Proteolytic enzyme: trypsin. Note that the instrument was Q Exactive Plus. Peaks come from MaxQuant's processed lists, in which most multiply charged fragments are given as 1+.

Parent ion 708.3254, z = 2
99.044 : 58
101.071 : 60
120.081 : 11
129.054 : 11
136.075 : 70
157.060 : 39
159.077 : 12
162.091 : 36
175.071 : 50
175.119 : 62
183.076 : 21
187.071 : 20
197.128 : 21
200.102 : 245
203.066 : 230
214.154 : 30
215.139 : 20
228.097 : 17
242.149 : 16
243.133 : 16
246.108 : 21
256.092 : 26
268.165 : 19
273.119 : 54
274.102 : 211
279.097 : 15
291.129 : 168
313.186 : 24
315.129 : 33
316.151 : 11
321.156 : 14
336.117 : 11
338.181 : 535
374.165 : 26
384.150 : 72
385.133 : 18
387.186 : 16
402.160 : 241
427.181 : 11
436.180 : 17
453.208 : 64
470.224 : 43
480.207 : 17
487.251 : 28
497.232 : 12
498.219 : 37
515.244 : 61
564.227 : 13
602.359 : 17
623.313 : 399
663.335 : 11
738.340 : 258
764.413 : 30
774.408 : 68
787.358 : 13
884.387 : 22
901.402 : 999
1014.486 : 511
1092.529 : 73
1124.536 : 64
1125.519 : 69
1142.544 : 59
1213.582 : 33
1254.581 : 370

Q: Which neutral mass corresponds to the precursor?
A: It is 1414.636 Da, since (m/z − 1.00728) × 2 gives that value.

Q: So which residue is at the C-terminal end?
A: The residue is arginine (R).

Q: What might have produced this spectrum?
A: {"SDAQIYDGLDYR": "firm, 99%"}

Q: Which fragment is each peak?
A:
imm. Q	101.07
imm. Y	136.08
DA-CO internal	159.08
a2	175.07
y1	175.12
DA internal	187.07
AQ internal	200.10
b2	203.07
QI-CO internal	214.15
QI internal	242.15
a3	246.11
b3-H2O	256.09
b3	274.10
YD internal	279.10
AQI internal	313.19
DAQ internal	315.13
y2-NH3	321.16
YDG internal	336.12
y2	338.18
a4	374.17
b4-H2O	384.15
b4-NH3	385.13
b4	402.16
y3-NH3	436.18
y3	453.21
a5	487.25
b5-H2O	497.23
b5-NH3	498.22
b5	515.24
y5	623.31
y6	738.34
y7	901.40
y8	1014.49
y9-H2O	1124.54
y9-NH3	1125.52
y9	1142.54
y10	1213.58

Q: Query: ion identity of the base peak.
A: m/z: 901.402 | Ion: y7 | Description: the last 7 residues (YDGLDYR), charge 1+